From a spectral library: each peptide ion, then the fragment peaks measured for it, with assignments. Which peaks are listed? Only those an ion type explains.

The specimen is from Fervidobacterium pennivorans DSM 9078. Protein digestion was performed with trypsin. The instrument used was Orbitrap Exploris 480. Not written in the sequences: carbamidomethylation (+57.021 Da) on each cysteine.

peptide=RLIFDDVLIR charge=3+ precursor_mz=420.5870
120.081 1000 [Imm-F] / 175.119 331 [y1] / 270.191 112 [b2] / 271.176 67 [y2-NH3]
288.202 303 [y2] / 355.280 139 [a3] / 383.277 348 [b3] / 401.286 695 [y3]
500.356 142 [y4] / 502.348 65 [a4] / 530.343 114 [b4] / 615.382 130 [y5]
645.370 176 [b5] / 730.410 103 [y6] / 760.397 667 [b6]
Reliability: very strong

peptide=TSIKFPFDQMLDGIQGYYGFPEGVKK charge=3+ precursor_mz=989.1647
120.081 135 [Imm-F] / 129.102 1000 [y1-H2O] / 136.076 276 [Imm-Y] / 147.113 81 [y1]
161.092 91 [a2] / 189.087 167 [b2] / 242.186 131 [IK internal] / 275.208 173 [y2]
284.161 176 [b3-H2O] / 286.140 84 [LDG internal] / 349.152 71 [QGY internal] / 360.155 118 [PFD internal]
383.192 137 [PEGV internal] / 430.263 92 [b4] / 431.298 156 [y4] / 488.213 143 [PFDQ internal]
511.284 101 [PEGVK internal] / 532.775 143 [b9++] / 559.323 97 [b5-H2O] / 577.335 391 [b5]
657.394 826 [y6] / 677.843 87 [y12-H2O++] / 678.335 141 [y12-NH3++] / 732.341 132 [b13-NH3++]
804.469 122 [y7] / 821.448 82 [b7] / 861.483 420 [y8] / 936.483 114 [b8]
1024.546 491 [y9] / 1064.537 262 [b9] / 1187.601 199 [y10] / 1195.090 150 [y21++]
1195.581 331 [b10] / 1244.629 731 [y11] / 1354.684 83 [y12-H2O] / 1355.667 333 [y12-NH3]
1372.692 400 [y12] / 1480.720 158 [b13] / 1542.799 190 [y14] / 1657.832 178 [y15]
1770.899 76 [y16]
Reliability: very strong